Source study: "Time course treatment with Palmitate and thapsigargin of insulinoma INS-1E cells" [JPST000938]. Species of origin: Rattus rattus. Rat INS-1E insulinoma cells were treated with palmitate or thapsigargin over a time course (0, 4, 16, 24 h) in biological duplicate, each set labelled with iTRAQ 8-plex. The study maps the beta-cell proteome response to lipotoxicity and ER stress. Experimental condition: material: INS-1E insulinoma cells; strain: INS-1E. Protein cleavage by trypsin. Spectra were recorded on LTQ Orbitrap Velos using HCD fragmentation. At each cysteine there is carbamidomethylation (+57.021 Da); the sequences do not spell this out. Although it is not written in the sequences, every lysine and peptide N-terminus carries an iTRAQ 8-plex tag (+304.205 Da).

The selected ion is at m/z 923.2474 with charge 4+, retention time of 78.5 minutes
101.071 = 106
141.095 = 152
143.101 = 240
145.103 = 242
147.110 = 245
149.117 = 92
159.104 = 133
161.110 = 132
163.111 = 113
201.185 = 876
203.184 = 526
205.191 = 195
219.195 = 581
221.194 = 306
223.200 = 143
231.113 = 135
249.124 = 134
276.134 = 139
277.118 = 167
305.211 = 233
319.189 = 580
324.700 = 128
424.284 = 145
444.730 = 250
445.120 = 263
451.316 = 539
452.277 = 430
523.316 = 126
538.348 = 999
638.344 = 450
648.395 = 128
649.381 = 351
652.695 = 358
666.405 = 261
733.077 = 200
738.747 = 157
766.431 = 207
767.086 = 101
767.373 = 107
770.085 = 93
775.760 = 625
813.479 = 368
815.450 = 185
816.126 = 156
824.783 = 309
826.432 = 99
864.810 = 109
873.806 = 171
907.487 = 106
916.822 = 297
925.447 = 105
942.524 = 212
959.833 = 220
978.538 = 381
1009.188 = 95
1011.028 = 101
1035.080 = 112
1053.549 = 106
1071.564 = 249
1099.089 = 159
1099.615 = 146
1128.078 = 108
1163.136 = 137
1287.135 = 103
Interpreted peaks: 451.316 -> y1 | 538.348 -> y2 | 666.405 -> y3 | 813.479 -> y4 | 942.524 -> y5 | 1071.564 -> y6 | 452.277 -> b1 | 523.316 -> b2 | 638.344 -> b3 | 767.373 -> b4 | 925.447 -> b6 | 978.538 -> b12 2+ | 652.695 -> b12 3+ | 1035.080 -> b13 2+ | 1099.089 -> b14 2+ | 733.077 -> b14 3+ | 1163.136 -> b15 2+ | 775.760 -> b15 3+ | 824.783 -> b16 3+ | 873.806 -> b17 3+ | 916.822 -> b18 3+ | 959.833 -> b19 3+ | 648.395 -> y3-H2O | 649.381 -> y3-NH3 | 324.700 -> y3-H2O 2+ | 1053.549 -> y6-H2O | 424.284 -> a1 | 249.124 -> internal FE-CO | 276.134 -> internal QF | 277.118 -> internal FE | 101.071 -> Imm-Q | 305.211 -> tag ion
Proposed peptide: FADEGTVVKREDIQQFFEEFQSK (prob. 99%)
Modifications: only the fixed ones | Elemental formula: C146[13C]21H257N40[15N]3O50 | Theoretical neutral mass: 3688.9505 Da | Explained intensity: 55% | Protein match: Putative E3 ubiquitin-protein ligase UBR7 (Ubr7, F7F1G3)